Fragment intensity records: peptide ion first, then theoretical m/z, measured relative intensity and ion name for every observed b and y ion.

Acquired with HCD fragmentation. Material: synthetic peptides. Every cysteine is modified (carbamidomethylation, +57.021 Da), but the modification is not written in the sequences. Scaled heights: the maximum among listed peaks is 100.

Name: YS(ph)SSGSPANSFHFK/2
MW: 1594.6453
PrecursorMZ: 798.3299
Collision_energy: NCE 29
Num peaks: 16
147.11 6 y1
294.18 15 y2
331.07 3 b2
431.24 13 y3
474.24 15 y8++
578.31 6 y4
589.78 5 y11++
665.34 11 y5
716.80 3 y13++
779.38 10 y6
850.42 7 y7
947.47 100 y8
1034.51 13 y9
1091.53 22 y10
1178.56 16 y11
1265.59 5 y12

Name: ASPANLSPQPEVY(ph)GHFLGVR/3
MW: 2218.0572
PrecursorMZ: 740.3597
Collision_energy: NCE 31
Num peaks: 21
159.08 2 b2
175.12 7 y1
256.13 3 b3
327.17 6 b4
331.21 7 y3
441.21 2 b5
444.29 8 y4
514.74 3 y8++
554.29 3 b6
564.27 10 y9++
591.36 7 y5
677.32 100 y11++
785.44 14 y7
789.88 67 y13++
833.39 47 y14++
946.96 4 y16++
982.47 3 y17++
1028.47 15 y8
1127.54 11 y9
1353.64 56 y11
1578.75 2 y13

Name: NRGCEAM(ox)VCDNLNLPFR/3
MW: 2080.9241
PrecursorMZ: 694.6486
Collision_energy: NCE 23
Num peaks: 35
175.12 8 y1
210.12 1 y3++
271.15 3 b2
322.19 5 y2
344.65 11 b6++
380.23 1 y6++
418.16 58 b7++
419.24 100 y3
467.70 18 b8++
488.20 5 b4
532.32 25 y4
547.71 7 b9++
574.78 9 y9++
605.23 8 b10++
617.25 14 b5
624.31 7 y10++
646.37 61 y5
662.25 20 b11++
688.28 28 b6
697.83 5 y11++
718.79 46 b12++
759.45 18 y6
775.81 19 b13++
832.35 36 b14++
835.32 48 b7
873.49 18 y7
906.40 5 y15++
934.39 35 b8
984.45 1 y16++
988.52 33 y8
1094.42 4 b9
1148.55 33 y9
1209.44 4 b10
1247.62 13 y10
1323.49 2 b11

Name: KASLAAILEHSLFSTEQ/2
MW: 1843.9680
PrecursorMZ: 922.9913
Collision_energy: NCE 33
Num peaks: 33
147.08 100 y1
200.14 35 b2
276.12 30 y2
287.17 18 b3
377.17 27 y3
400.26 26 b4
464.20 24 y4
471.29 35 b5
517.80 32 b10++
542.33 49 b6
561.32 97 b11++
611.27 19 y5
617.86 50 b12++
655.41 52 b7
691.40 55 b13++
724.35 4 y6
734.91 20 b14++
768.50 24 b8
785.44 12 b15++
811.38 4 y7
849.96 23 b16++
897.54 26 b9
948.44 18 y8
1034.60 20 b10
1077.48 9 y9
1121.63 18 b11
1190.57 11 y10
1234.72 17 b12
1303.65 6 y11
1374.69 6 y12
1381.78 16 b13
1445.73 3 y13
1468.82 2 b14

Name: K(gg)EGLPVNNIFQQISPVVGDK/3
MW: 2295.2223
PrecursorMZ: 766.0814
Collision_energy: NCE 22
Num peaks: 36
147.11 4 y1
262.14 3 y2
319.16 29 y3
372.19 5 b2
418.23 14 y4
426.73 4 b7++
471.77 5 y9++
483.75 33 b8++
535.80 17 y10++
540.30 51 b9++
542.29 39 b4
609.33 34 y11++
613.83 21 b10++
614.35 51 y6
665.87 4 y12++
677.86 28 b11++
701.38 100 y7
722.89 2 y13++
738.41 12 b6
741.89 56 b12++
779.91 3 y14++
798.43 51 b13++
814.47 61 y8
841.95 20 b14++
852.46 10 b7
877.98 30 y16++
940.01 9 b16++
942.53 47 y9
963.03 2 y18++
966.50 26 b8
989.54 17 b17++
1070.58 36 y10
1079.58 33 b9
1217.65 50 y11
1226.65 12 b10
1354.71 6 b11

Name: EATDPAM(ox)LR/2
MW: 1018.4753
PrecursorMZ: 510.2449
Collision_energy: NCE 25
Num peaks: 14
175.12 3 y1
201.09 11 b2
288.20 7 y2
302.13 3 b3
302.17 48 y5++
359.68 12 y6++
410.21 10 y7++
417.16 5 b4
435.24 7 y3
445.72 2 y8++
506.28 8 y4
603.33 100 y5
718.36 18 y6
819.40 18 y7

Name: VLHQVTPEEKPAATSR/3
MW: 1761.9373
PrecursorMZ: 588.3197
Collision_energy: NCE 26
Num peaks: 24
213.16 4 b2
301.67 24 y6++
350.22 23 b3
365.71 8 y7++
430.24 11 y8++
434.24 4 y4
478.28 10 b4
505.27 5 y5
517.27 3 b9++
543.28 22 y10++
577.35 13 b5
581.32 3 b10++
593.81 22 y11++
602.33 100 y6
643.34 20 y12++
678.39 20 b6
707.37 37 y13++
730.42 4 y7
775.90 28 y14++
859.46 3 y8
904.49 11 b8
1033.53 19 b9
1085.56 8 y10
1161.63 4 b10

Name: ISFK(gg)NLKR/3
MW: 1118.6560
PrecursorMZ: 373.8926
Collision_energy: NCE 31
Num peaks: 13
175.12 46 y1
201.12 7 b2
265.67 1 y4++
303.21 23 y2
386.74 36 y5++
416.30 21 y3
460.28 44 y6++
503.79 66 y7++
530.34 100 y4
590.33 1 b4
704.37 2 b5
772.48 64 y5
919.55 2 y6

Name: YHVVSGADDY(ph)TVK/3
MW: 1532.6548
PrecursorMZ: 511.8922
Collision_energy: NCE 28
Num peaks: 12
147.11 42 y1
301.13 30 b2
347.23 8 y3
400.20 37 b3
410.66 27 y6++
499.27 8 b4
586.30 9 b5
590.26 48 y4
643.32 68 b6
705.29 64 y5
714.36 31 b7
820.31 100 y6